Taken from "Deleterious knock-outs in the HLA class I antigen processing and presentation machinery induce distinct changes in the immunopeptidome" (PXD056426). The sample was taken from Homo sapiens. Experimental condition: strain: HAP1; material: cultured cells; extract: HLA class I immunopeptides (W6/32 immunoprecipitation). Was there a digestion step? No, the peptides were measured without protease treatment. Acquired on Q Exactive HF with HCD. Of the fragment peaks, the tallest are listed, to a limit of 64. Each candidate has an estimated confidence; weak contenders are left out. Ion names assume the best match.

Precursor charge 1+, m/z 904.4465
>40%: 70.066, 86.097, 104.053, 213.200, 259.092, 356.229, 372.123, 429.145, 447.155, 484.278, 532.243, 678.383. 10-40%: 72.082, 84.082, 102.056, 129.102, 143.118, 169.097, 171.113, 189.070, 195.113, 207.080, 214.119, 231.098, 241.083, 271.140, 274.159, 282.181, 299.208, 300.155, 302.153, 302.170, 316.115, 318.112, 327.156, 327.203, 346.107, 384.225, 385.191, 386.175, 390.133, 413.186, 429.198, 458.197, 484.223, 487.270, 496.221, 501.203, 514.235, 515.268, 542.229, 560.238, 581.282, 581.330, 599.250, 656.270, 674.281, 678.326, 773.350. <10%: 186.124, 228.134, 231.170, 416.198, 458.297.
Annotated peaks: immonium V 72.082, immonium L/I 86.097, a1 102.056, immonium M 104.053, int(GGV) 214.119, int(GIG) 228.134, a2 231.098, y2 231.170, b2 259.092, int(MGI) 302.153, int(EMG) 318.112, y4-H2O 327.203, b3 390.133, b4-H2O 429.145, b4 447.155, y5 458.297, a5 532.243, b5-H2O 542.229, b5 560.238, b6-H2O 599.250, b7-H2O 656.270, b7 674.281, b8 773.350
Candidates:
1) EEMGIGGVL (secure)
Chemical formula: C38H65N9O14S | Calculated mass: 903.4372 Da | Intensity explained: 40% | Cleavages seen: 6 of 8 | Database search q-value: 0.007 | Organism: Homo sapiens | Measured neutral mass: 903.439 Da | Stretches of unproven order: none